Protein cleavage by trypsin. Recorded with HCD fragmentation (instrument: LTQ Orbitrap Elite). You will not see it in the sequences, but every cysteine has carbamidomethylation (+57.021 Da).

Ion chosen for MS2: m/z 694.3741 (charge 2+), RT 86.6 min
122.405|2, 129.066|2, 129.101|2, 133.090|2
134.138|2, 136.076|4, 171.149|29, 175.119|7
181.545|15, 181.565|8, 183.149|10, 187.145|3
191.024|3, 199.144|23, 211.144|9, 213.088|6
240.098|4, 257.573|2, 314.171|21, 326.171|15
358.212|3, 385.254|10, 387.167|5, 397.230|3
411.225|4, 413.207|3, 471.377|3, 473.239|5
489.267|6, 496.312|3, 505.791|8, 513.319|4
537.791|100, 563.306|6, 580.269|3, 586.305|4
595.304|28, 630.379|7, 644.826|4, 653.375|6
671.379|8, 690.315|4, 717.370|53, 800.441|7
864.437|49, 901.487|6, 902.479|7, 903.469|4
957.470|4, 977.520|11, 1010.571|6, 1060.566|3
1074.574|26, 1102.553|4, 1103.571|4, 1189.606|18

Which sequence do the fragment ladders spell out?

Precursor at m/z 694.3741 and 2+, hence neutral mass 1386.734 Da.

We read the y series from the C-terminus, starting from water plus a proton (19.018):
y1 175.119: +156.101 = R
y3 385.254: +210.135 = a gap consistent with L/I + P
y4 513.319: +128.065 = Q
y6 717.370: +204.051 = a gap consistent with G + M(+15.99)
y7 864.437: +147.067 = F
y8 977.520: +113.083 = L/I
y9 1074.574: +97.054 = P
y10 1189.606: +115.032 = D
End of the y ladder to MH+: 198.13 = perhaps V + V

b series, N-terminal end first, starting from the mass of a proton (1.007):
b2 199.144: +198.137 = perhaps V + V
b3 314.171: +115.027 = D
b4 411.225: +97.054 = P
b6 671.379: +260.154 = a gap consistent with F + L/I

From these steps alone: [198.137]DPLF[204.051]Q[210.135]R. Leu and Ile weigh the same, so both are written L.

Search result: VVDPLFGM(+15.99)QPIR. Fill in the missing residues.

198.137 = VV (calculated 198.137)
204.051 = GM(+15.99) (calculated 204.057)
210.135 = PI (calculated 210.137)
Whole peptide: calculated 1386.733 Da, measured 1386.734.

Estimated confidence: 0.99
Interpreted peaks: a2 171.149 | y1 175.119 | int(PL-CO) 183.149 | b2 199.144 | int(PL) 211.144 | int(DP) 213.088 | b3 314.171 | int(DPL) 326.171 | int(PLF) 358.212 | y3 385.254 | b4 411.225 | int(DPLF) 473.239 | y8 2+ 489.267 | y9-CH4SO 2+ 505.791 | y4 513.319 | y9 2+ 537.791 | y10-CH4SO 2+ 563.306 | y10-H2O 2+ 586.305 | y10 2+ 595.304 | y6-CH4SO 653.375 | b6 671.379 | y6 717.370 | y7-CH4SO 800.441 | y7 864.437 | y8 977.520 | y9-CH4SO 1010.571 | y9 1074.574 | y10 1189.606